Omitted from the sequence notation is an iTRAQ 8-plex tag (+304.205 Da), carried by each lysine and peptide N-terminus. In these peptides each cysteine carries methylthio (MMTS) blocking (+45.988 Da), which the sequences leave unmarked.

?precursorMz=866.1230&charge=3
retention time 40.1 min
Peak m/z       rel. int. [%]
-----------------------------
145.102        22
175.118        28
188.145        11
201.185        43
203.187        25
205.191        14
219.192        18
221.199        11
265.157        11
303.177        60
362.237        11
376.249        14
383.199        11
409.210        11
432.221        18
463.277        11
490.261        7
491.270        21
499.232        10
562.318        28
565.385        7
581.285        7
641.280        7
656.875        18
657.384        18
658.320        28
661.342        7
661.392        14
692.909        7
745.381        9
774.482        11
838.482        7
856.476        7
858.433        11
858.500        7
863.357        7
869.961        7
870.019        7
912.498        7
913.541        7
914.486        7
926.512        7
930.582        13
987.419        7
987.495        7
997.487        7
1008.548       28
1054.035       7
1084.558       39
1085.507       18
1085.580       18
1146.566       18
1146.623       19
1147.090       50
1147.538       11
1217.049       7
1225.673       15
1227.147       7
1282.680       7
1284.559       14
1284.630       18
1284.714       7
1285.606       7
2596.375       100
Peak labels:
mz,ion
2596.375,p
303.177,y2
175.118,y1
562.318,b3
658.320,y5
491.270,b2
432.221,y3
1284.630,y11
656.875,b10^2
661.392,b4
930.582,b6
362.237,b1
463.277,a2
774.482,b5
858.433,y7
641.280,y5-NH3
869.961,b14^2
913.541,b6-NH3
926.512,b15^2
Possible sequences:
- GEAVLRPGLDAEPELSPEEQR (0.99)
Calculated monoisotopic mass: 2595.3447 Da
Precursor mass error: +0.9 ppm
Share of listed intensity explained: 41%
Protein: Protein cholesin (CHLSN, Q9BRJ6)
Residues: 44-64
Taxon: Homo sapiens
Neutral mass: 2595.347 Da
Residues the ladder does not order: P7-D10, A11-E14, P17-E18

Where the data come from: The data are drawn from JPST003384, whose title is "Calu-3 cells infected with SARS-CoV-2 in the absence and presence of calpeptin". The biological material was derived from Homo sapiens. Conditions of this sample: strain: Calu-3; material: cells. The digestion used trypsin. Instrument used: TripleTOF 5600.